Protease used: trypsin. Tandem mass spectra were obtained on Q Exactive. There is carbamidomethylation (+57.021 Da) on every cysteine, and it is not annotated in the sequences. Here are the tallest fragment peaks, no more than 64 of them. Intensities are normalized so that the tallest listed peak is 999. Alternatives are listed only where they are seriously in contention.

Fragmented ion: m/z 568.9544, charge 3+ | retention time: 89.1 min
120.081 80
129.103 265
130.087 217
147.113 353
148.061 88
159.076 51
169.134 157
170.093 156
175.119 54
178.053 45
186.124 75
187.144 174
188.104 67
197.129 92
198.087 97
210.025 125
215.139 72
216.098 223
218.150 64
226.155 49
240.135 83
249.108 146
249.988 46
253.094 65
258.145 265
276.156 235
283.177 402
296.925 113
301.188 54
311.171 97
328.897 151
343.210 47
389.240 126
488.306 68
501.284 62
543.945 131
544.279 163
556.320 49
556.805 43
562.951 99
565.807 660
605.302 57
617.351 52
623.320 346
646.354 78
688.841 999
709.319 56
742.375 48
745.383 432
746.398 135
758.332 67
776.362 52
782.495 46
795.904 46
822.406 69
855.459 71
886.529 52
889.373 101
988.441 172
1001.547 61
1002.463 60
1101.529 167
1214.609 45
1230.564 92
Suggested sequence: GGTLMDERDIEVIEK, almost certain
Modified residues: none; Molecular formula: C71H121N19O27S; Calculated monoisotopic mass: 1703.8400 Da; Bonds covered: 11 of 14; Order not fixed by the main ion series: R8-I10
Fragment matches:
120.081 80 unknown
129.103 265 y1-H2O
130.087 217 y1-NH3
147.113 353 y1
148.061 88 unknown
159.076 51 internal GT
169.134 157 unknown
170.093 156 unknown
175.119 54 unknown
178.053 45 unknown
186.124 75 unknown
187.144 174 internal TL-CO
188.104 67 a3
197.129 92 internal TL-H2O
198.087 97 b3-H2O
210.025 125 unknown
215.139 72 internal TL
216.098 223 b3
218.150 64 unknown
226.155 49 unknown
240.135 83 unknown
249.108 146 unknown
249.988 46 unknown
253.094 65 unknown
258.145 265 y2-H2O
276.156 235 y2
283.177 402 unknown
296.925 113 unknown
301.188 54 unknown
311.171 97 b4-H2O
328.897 151 unknown
343.210 47 unknown
389.240 126 y3
488.306 68 y4
501.284 62 y8(2+)
543.945 131 unknown
544.279 163 unknown
556.320 49 unknown
556.805 43 y9-H2O(2+)
562.951 99 parent-H2O(3+)
565.807 660 y9(2+)
605.302 57 unknown
617.351 52 y5
623.320 346 y10(2+)
646.354 78 unknown
688.841 999 y11(2+)
709.319 56 unknown
742.375 48 unknown
745.383 432 y12(2+)
746.398 135 unknown
758.332 67 unknown
776.362 52 unknown
782.495 46 unknown
795.904 46 y13(2+)
822.406 69 unknown
855.459 71 unknown
886.529 52 unknown
889.373 101 unknown
988.441 172 unknown
1001.547 61 unknown
1002.463 60 unknown
1101.529 167 unknown
1214.609 45 unknown
1230.564 92 unknown